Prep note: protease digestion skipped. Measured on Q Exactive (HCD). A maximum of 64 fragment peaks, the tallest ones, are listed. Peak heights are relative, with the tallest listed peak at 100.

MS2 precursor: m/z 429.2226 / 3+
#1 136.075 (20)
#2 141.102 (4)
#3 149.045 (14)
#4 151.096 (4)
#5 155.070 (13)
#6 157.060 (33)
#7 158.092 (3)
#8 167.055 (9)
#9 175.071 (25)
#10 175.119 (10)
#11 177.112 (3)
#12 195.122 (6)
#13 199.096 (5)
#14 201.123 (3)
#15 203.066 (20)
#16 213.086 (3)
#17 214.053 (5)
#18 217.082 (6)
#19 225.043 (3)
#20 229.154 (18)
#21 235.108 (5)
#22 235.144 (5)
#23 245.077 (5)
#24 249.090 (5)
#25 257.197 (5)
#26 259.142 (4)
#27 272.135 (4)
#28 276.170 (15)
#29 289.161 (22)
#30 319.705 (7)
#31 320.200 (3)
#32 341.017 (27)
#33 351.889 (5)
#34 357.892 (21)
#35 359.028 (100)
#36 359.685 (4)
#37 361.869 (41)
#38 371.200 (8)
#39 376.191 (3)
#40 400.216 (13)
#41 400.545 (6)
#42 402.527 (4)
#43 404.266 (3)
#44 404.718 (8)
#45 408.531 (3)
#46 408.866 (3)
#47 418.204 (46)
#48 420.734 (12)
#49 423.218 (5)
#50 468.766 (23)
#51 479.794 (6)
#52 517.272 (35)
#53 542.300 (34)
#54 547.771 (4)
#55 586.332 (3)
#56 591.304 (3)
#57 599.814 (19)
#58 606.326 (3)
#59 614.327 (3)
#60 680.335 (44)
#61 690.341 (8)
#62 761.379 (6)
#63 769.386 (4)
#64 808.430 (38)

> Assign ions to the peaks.
175.119 → y1
289.161 → y2
418.204 → y3
517.272 → y4
259.142 → y4++
680.335 → y5
808.430 → y6
404.718 → y6++
468.766 → y7++
542.300 → y8++
361.869 → y8+++
599.814 → y9++
203.066 → b2
606.326 → b5
769.386 → b6
158.092 → y1-NH3
272.135 → y2-NH3
591.304 → y9-NH3++
376.191 → b6-H2O++
175.071 → a2
423.218 → precursor-H2O+++
257.197 → int. KK
276.170 → int. FK
404.266 → int. FKK
136.075 → immonium Y

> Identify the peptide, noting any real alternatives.
  SDFKKYVENR: confident